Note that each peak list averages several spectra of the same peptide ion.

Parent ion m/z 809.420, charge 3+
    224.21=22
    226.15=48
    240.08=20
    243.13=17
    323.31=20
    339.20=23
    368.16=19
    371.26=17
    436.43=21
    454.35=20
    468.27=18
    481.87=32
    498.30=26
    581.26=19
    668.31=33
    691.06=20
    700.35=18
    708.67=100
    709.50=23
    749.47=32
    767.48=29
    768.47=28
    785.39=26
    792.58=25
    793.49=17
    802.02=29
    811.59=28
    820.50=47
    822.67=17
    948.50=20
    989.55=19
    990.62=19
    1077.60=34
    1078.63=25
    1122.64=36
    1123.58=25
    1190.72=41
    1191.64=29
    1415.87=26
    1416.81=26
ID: E(-18.01)QQNVSVPM(+15.99)PQLEQANQAL(+6.02)VAK (confidence 99%)
Chemical formula: C97[13C]6H170N30O35S
Calculated monoisotopic mass: 2425.2367 Da
Bond coverage: 12 of 21
Source protein: Penicillin-binding protein 1A (mrcA, P02918)
Species: Escherichia coli
Order not fixed by the main ion series: E1-Q2, N4-V5, P8-M9, P10-Q11, N16-A18, L19-K22
Ion assignments:
b2	240.08
b3	368.16
y4	436.43
b5	581.26
b6	668.31
y13++	708.67
y7	749.47
b7	767.48
y8	820.50
y9	948.50
y10	1077.60
y10 isotope	1078.63
y11	1190.72
y11 isotope	1191.64
y13	1415.87
y13 isotope	1416.81

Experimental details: This sample is of Escherichia coli origin. Fragmentation was done with HCD. Fragment tolerance: 0.5 m/z.